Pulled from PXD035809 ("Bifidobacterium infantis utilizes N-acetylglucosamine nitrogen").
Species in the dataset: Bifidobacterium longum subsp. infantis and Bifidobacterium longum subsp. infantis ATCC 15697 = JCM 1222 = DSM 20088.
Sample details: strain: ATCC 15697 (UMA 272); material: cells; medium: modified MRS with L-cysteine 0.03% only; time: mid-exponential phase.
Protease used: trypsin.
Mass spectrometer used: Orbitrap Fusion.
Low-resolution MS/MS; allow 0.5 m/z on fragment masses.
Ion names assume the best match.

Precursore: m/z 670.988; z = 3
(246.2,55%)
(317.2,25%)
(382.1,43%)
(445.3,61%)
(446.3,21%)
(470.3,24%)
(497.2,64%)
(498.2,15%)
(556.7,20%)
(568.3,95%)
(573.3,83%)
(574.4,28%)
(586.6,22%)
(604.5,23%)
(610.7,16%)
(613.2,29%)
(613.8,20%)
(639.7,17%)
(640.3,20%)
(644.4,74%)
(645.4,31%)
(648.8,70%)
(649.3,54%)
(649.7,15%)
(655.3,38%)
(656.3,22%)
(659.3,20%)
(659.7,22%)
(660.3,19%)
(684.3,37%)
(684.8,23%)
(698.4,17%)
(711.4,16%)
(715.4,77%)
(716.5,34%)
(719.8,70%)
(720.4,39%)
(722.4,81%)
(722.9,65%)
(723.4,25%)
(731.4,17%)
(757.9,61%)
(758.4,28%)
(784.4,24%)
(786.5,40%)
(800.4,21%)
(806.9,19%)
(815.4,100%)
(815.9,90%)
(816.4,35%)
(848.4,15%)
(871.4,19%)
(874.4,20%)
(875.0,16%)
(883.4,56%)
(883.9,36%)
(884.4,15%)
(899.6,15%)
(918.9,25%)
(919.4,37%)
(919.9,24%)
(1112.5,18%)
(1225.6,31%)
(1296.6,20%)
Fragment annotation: 246.2 = y2 +AR, 317.2 = y3 +A, 445.3 = y4 +Q, 573.3 = y5 +Q, 644.4 = y6 +A, 715.4 = y7 +A, 786.5 = y8 +A, 899.6 = y9 +L, 722.4 = y15^2+, 757.9 = y16^2+ +A, 815.4 = y17^2+ +D, 382.1 = b4, 497.2 = b5 +D, 568.3 = b6 +A, 655.3 = b7 +S, 1112.5 = b12, 556.7 = b12^2+, 1225.6 = b13 +L, 613.2 = b13^2+, 1296.6 = b14 +A, 648.8 = b14^2+, 684.3 = b15^2+ +A, 719.8 = b16^2+ +A, 883.4 = b19^2+ +QQA, 918.9 = b20^2+ +A, 698.4 = y7-NH3, 604.5 = b13-H2O^2+, 874.4 = b19-H2O^2+, 446.3 = y4 isotope, 498.2 = b5 isotope, 574.4 = y5 isotope, 645.4 = y6 isotope, 716.5 = y7 isotope
Interpretation: (-17.03)-QAAQDASDAAEALAAAQQAAR, probability 99%
PTMs: cyclisation to pyroglutamate on the N-terminus
Elemental formula: C81H131N27O33
Matched intensity: 64%
Cleavages seen: 13 of 20
From protein: Allergen V5/Tpx-1 family protein (Blon_1259, B7GRB7)
Organism: Bifidobacterium longum